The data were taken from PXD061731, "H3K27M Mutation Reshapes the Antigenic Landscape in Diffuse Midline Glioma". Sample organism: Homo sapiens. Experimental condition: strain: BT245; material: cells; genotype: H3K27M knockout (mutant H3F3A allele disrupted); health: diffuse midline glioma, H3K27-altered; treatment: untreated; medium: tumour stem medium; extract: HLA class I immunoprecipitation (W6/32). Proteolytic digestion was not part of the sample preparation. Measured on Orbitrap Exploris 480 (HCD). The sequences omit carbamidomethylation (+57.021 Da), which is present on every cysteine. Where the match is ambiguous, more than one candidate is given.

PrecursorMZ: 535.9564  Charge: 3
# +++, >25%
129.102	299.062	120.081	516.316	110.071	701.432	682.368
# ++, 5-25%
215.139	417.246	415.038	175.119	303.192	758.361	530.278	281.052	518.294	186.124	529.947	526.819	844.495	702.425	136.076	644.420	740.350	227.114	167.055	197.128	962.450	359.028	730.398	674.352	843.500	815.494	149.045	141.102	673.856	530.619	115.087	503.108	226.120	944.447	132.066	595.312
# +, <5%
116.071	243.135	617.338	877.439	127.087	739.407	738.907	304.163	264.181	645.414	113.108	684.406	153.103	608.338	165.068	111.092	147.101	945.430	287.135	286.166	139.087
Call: EIMRNNFGKVLER (confident, 99%)
Mods: none | Calculated monoisotopic mass: 1604.8457 Da | Mass error: +1.0 ppm | Matched intensity: 43% | Cleavages seen: 10 of 12 | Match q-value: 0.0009 | From protein: Vesicle-associated membrane protein 5 (VAMP5, O95183) | Protein's organism: Homo sapiens | Neutral mass: 1604.847 Da | Order not fixed by the main ion series: M3-R4
Peak identities: [(175.12, "y(1)"), (304.16, "y(2)"), (417.25, "y(3)"), (516.32, "y(4)"), (701.43, "y(6)"), (682.37, "y(11)²⁺"), (738.91, "y(12)²⁺"), (243.14, "b(2)"), (530.28, "b(4)"), (758.36, "b(6)"), (962.45, "b(8)"), (595.31, "b(10)²⁺"), (287.14, "y(2)-NH3"), (684.41, "y(6)-NH3"), (608.34, "y(10)-NH3²⁺"), (673.86, "y(11)-NH3²⁺"), (730.40, "y(12)-NH3²⁺"), (740.35, "b(6)-H2O"), (944.45, "b(8)-H2O"), (945.43, "b(8)-NH3"), (215.14, "a(2)"), (529.95, "prec-H2O³⁺"), (186.12, "int GK"), (120.08, "immonium F"), (674.35, "y(11)-NH3²⁺+i"), (739.41, "y(12)²⁺+i")]